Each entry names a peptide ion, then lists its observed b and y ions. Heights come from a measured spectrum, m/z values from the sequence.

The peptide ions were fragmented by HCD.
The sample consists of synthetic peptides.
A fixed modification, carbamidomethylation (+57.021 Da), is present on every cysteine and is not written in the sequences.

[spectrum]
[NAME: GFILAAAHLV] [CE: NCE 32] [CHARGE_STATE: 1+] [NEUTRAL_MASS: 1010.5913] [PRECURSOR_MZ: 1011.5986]
205.097 150 b2,
231.170 80 y2,
318.181 670 b3,
368.229 1000 y3,
431.265 220 b4,
439.266 260 y4,
502.302 340 b5,
510.303 200 y5,
573.340 560 b6,
581.341 140 y6,
644.377 410 b7,
694.425 80 y7,
781.436 630 b8,
807.509 10 y8,
894.520 290 b9

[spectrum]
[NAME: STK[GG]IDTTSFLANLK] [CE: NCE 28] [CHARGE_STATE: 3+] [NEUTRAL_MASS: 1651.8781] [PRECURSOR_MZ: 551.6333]
147.113 70 y1,
189.087 220 b2,
260.197 70 y2,
279.684 60 y5²⁺,
330.172 50 b5²⁺,
353.218 130 y6²⁺,
374.240 140 y3,
396.734 50 y7²⁺,
431.225 130 b3,
445.277 680 y4,
447.258 30 y8²⁺,
544.309 90 b4,
558.361 970 y5,
659.336 110 b5,
705.429 790 y6,
732.906 160 y12²⁺,
760.384 210 b6,
783.430 50 y13²⁺,
792.461 1000 y7,
861.431 110 b7,
893.509 150 y8,
948.463 140 b8,
994.557 50 y9,
1095.532 100 b9,
1109.584 60 y10

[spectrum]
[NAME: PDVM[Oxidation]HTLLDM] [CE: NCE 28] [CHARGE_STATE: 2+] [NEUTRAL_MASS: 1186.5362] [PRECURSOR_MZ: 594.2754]
150.058 360 y1,
213.087 120 b2,
265.085 360 y2,
312.155 30 b3,
349.152 130 b6²⁺,
378.169 70 y3,
405.694 350 b7²⁺,
459.191 40 b4,
462.236 210 b8²⁺,
519.750 1000 b9²⁺,
596.250 70 b5,
697.297 90 b6,
729.360 40 y6,
810.381 260 b7,
923.466 220 b8,
975.464 50 y8,
1038.492 110 b9,
1090.491 70 y9

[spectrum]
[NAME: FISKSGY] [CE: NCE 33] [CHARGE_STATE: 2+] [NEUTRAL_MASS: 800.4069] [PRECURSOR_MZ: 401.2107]
182.081 280 y1,
239.103 60 y2,
261.160 60 b2,
326.135 120 y3,
454.230 220 y4,
541.262 1000 y5,
654.346 180 y6

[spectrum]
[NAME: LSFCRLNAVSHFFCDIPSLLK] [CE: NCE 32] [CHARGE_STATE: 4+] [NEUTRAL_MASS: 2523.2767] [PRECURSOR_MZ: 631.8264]
147.113 240 y1,
201.123 340 b2,
260.197 230 y2,
279.186 80 y5²⁺,
373.281 60 y3,
460.313 80 y4,
473.257 40 y8²⁺,
557.366 640 y5,
620.326 40 y10²⁺,
643.327 30 b11²⁺,
664.324 30 b5,
670.450 170 y6,
688.855 180 y11²⁺,
716.861 30 b12²⁺,
726.371 140 y18³⁺,
732.371 100 y12²⁺,
775.394 730 y19³⁺,
781.905 50 y13²⁺,
785.477 90 y7,
790.396 30 b13²⁺,
793.398 30 b20³⁺,
804.405 1000 y20³⁺,
817.424 80 y14²⁺,
870.411 30 b14²⁺,
927.924 480 b15²⁺,
945.507 230 y8,
984.466 40 b16²⁺,
1061.556 40 b9,
1076.509 50 b18²⁺,
1092.576 290 y9,
1148.588 40 b10,
1239.644 180 y10

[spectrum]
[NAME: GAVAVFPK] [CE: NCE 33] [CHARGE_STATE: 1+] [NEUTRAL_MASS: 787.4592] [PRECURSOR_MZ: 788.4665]
147.113 120 y1,
228.134 350 b3,
244.166 740 y2,
299.171 1000 b4,
391.234 540 y3,
398.240 460 b5,
490.302 70 y4,
545.308 110 b6,
561.340 60 y5,
660.408 20 y6

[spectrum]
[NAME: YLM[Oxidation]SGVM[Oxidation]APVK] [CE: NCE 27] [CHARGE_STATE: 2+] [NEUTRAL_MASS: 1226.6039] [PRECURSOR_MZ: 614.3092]
147.113 74 y1,
246.181 11 y2,
277.155 468 b2,
343.234 202 y3,
414.271 128 y4,
424.190 319 b3,
476.236 713 y9²⁺,
511.222 43 b4,
532.778 330 y10²⁺,
561.307 213 y5,
568.244 21 b5,
660.375 128 y6,
667.312 32 b6,
717.396 404 y7,
804.428 1000 y8,
885.384 21 b8,
951.464 873 y9,
1064.548 32 y10,
1081.506 11 b10

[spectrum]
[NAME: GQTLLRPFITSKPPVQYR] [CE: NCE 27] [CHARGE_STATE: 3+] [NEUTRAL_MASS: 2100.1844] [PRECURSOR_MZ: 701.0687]
175.119 20 y1,
186.087 90 b2,
287.135 50 b3,
331.685 30 y5²⁺,
380.211 490 y6²⁺,
400.219 20 b4,
444.259 30 y7²⁺,
457.266 10 b8²⁺,
487.775 20 y8²⁺,
513.808 20 b9²⁺,
538.298 30 y9²⁺,
564.332 30 b10²⁺,
594.840 10 y10²⁺,
607.848 10 b11²⁺,
662.362 160 y5,
669.404 60 b6,
671.896 50 b12²⁺,
716.901 20 y12²⁺,
720.422 70 b13²⁺,
759.415 1000 y6,
794.952 20 y13²⁺,
851.494 40 y14²⁺,
908.036 40 y15²⁺,
913.525 30 b8,
958.559 140 y16²⁺,
974.542 50 y8,
1026.609 120 b9,
1075.589 40 y9,
1127.657 110 b10,
1214.689 150 b11,
1342.784 130 b12

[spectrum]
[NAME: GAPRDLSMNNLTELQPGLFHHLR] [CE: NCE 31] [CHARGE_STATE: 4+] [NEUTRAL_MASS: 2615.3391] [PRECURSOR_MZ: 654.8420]
129.066 30 b2,
175.119 90 y1,
281.664 30 y4²⁺,
288.203 60 y2,
355.198 30 y5²⁺,
425.262 120 y3,
440.251 30 y7²⁺,
471.727 60 b9²⁺,
483.265 30 y12³⁺,
488.777 530 y8²⁺,
497.247 50 b5,
528.748 150 b10²⁺,
562.321 130 y4,
585.290 110 b11²⁺,
609.349 90 y10²⁺,
635.814 40 b12²⁺,
673.870 150 y11²⁺,
697.363 210 b7,
700.335 70 b13²⁺,
707.374 30 y18³⁺,
709.389 170 y5,
724.394 490 y12²⁺,
780.936 80 y13²⁺,
822.473 50 y6,
828.403 190 b8,
837.957 40 y14²⁺,
879.495 90 y7,
894.979 50 y15²⁺,
942.446 230 b9,
960.499 20 y16²⁺,
976.548 1000 y8,
1056.489 240 b10,
1104.606 100 y9,
1169.573 40 b11,
1217.690 40 y10

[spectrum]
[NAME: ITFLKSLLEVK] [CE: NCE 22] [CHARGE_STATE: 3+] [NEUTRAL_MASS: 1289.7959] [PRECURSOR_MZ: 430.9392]
147.113 20 y1,
215.139 160 b2,
246.181 80 y2,
362.207 10 b3,
375.224 20 y3,
408.763 40 y7²⁺,
465.305 70 y8²⁺,
488.308 40 y4,
538.839 830 y9²⁺,
589.363 1000 y10²⁺,
601.392 10 y5,
688.424 60 y6,
690.419 10 b6,
803.503 10 b7,
816.519 50 y7,
929.603 20 y8

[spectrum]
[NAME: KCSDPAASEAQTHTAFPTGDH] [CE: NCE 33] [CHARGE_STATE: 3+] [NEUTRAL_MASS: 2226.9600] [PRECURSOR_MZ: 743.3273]
156.077 1000 y1,
271.104 150 y2,
289.133 200 b2,
294.626 10 b5²⁺,
328.125 250 y3,
330.145 20 b6²⁺,
365.663 20 b7²⁺,
376.165 60 b3,
409.179 20 b8²⁺,
429.173 120 y4,
473.700 30 b9²⁺,
491.192 580 b4,
491.723 100 y9²⁺,
509.219 80 b10²⁺,
526.226 990 y5,
542.246 30 y10²⁺,
606.276 20 y11²⁺,
623.772 30 b12²⁺,
641.794 70 y12²⁺,
659.282 90 b6,
673.294 260 y6,
692.302 60 b13²⁺,
706.315 20 y13²⁺,
730.319 120 b7,
742.825 90 b14²⁺,
744.331 310 y7,
749.831 60 y14²⁺,
778.344 90 b15²⁺,
785.350 70 y15²⁺,
817.351 40 b8,
820.869 40 y16²⁺,
845.379 230 y8,
851.878 120 b16²⁺,
869.395 290 y17²⁺,
926.908 20 y18²⁺,
946.393 80 b9,
970.424 50 y19²⁺,
982.438 110 y9,
1017.431 60 b10,
1036.953 40 b20²⁺,
1050.440 30 y20²⁺,
1083.485 90 y10,
1145.489 40 b11,
1211.544 30 y11,
1246.537 50 b12,
1282.581 30 y12,
1498.656 10 y14

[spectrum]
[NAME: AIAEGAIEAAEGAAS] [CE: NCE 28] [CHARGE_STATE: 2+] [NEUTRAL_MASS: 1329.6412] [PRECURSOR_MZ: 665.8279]
106.050 310 y1,
177.087 870 y2,
185.128 1000 b2,
256.166 480 b3,
305.146 120 y4,
385.208 280 b4,
434.188 130 y5,
442.230 300 b5,
505.225 150 y6,
513.267 720 b6,
576.262 100 y7,
626.351 390 b7,
705.305 70 y8,
755.393 340 b8,
818.389 60 y9,
826.430 510 b9,
897.468 400 b10,
1026.510 120 b11,
1083.532 570 b12,
1146.527 60 y13,
1154.569 140 b13

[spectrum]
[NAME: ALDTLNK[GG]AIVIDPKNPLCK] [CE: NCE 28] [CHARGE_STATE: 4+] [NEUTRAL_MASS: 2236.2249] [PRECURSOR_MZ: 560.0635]
147.113 50 y1,
185.128 200 b2,
300.155 60 b3,
307.143 70 y2,
380.213 10 y6²⁺,
401.203 40 b4,
420.228 20 y3,
428.739 1000 y7²⁺,
435.738 10 b7²⁺,
471.256 30 b8²⁺,
486.253 60 y8²⁺,
514.287 30 b5,
517.280 80 y4,
527.798 20 b9²⁺,
537.308 20 y13³⁺,
542.795 110 y9²⁺,
575.322 60 y14³⁺,
592.329 300 y10²⁺,
613.017 80 y15³⁺,
628.330 40 b6,
631.323 120 y5,
646.700 150 y16³⁺,
648.871 290 y11²⁺,
684.389 220 y12²⁺,
685.042 440 y17³⁺,
722.737 80 y18³⁺,
759.418 40 y6,
805.458 50 y13²⁺,
856.471 180 y7,
862.480 120 y14²⁺,
870.468 70 b7,
919.022 40 y15²⁺,
941.505 90 b8,
969.546 40 y16²⁺,
971.498 80 y8,
1054.589 50 b9,
1083.601 20 y18²⁺,
1084.582 50 y9,
1183.650 20 y10

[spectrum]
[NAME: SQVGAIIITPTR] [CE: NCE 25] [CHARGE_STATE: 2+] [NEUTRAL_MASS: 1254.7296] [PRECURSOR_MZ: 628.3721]
216.098 1000 b2,
315.166 300 b3,
372.188 70 b4,
373.219 210 y3,
443.225 220 b5,
474.267 380 y4,
520.827 50 y10²⁺,
556.309 210 b6,
584.856 10 y11²⁺,
587.351 480 y5,
669.393 130 b7,
700.435 810 y6,
782.477 60 b8,
813.519 500 y7,
883.525 30 b9,
884.556 150 y8,
941.578 820 y9,
1040.646 540 y10